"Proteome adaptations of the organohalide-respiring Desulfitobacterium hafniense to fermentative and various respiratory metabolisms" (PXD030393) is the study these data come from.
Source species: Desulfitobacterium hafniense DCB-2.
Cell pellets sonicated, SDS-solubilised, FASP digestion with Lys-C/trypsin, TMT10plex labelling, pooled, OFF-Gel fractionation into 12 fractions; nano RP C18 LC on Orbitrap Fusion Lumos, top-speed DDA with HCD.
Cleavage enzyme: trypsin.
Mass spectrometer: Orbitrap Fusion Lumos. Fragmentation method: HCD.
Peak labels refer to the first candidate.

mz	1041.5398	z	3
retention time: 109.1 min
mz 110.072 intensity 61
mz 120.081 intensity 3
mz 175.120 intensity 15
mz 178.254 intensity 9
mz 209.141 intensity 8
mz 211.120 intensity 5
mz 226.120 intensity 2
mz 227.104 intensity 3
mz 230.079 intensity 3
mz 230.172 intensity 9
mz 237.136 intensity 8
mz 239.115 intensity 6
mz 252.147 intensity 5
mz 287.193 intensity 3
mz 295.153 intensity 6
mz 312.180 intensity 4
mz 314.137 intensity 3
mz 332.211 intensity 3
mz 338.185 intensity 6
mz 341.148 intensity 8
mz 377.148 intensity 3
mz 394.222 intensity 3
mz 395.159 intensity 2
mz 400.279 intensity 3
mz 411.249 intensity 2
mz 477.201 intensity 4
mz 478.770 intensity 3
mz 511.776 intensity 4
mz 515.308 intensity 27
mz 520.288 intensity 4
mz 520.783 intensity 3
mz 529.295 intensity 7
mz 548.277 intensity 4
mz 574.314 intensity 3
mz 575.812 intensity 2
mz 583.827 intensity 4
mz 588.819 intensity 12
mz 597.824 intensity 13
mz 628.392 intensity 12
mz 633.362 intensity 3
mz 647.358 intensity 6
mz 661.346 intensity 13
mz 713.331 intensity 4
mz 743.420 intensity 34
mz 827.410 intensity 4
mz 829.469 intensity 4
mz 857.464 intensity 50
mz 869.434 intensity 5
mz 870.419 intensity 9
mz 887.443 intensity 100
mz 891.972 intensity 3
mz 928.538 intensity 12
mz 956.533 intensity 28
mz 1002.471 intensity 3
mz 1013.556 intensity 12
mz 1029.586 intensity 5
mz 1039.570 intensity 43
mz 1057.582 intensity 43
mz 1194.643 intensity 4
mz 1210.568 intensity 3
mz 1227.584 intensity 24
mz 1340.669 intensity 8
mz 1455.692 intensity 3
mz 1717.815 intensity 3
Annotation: 110.072 -> immonium H; 120.081 -> immonium F; 175.120 -> y1; 209.141 -> internal-HV-CO; 211.120 -> internal-TH-CO; 226.120 -> internal-PQ; 227.104 -> internal-PE; 230.079 -> internal-DN; 230.172 -> whole tag; 237.136 -> internal-HV; 239.115 -> internal-TH; 287.193 -> b1; 295.153 -> y2-NH3; 312.180 -> y2; 314.137 -> internal-PES; 338.185 -> internal-VTH; 341.148 -> internal-PQD; 377.148 -> internal-NFD; 394.222 -> y3-NH3; 400.279 -> b2; 411.249 -> y3; 477.201 -> internal-PESY; 515.308 -> b3; 574.314 -> y4; 588.819 -> b9-H2O^2+; 597.824 -> b9^2+; 628.392 -> b4; 647.358 -> b10^2+; 661.346 -> y5; 713.331 -> internal-PESYVH; 743.420 -> b5; 829.469 -> a6; 857.464 -> b6; 869.434 -> y7-H2O; 870.419 -> y7-NH3; 887.443 -> y7; 891.972 -> b14^2+; 928.538 -> a7; 956.533 -> b7; 1002.471 -> y8; 1029.586 -> a8; 1039.570 -> b8-H2O; 1057.582 -> b8; 1194.643 -> b9; 1210.568 -> y10-NH3; 1227.584 -> y10; 1340.669 -> y11; 1455.692 -> y12
Ranked matches:
* [+229.1629]-GLDIDNVTHVINFDIPQDPESYVHR - 99%
Formula: C136[13C]4H213N36[15N]O44
Bonds covered: 20 of 24
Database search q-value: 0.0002
Source protein: ATP-dependent RNA helicase CshA (Dhaf_3118, B8G080)
Position in protein: 309-333
Taxon: Desulfitobacterium hafniense
Measured neutral mass: 3121.598 Da
Order taken from the database: I11-F13, P16-Q17, P19-E20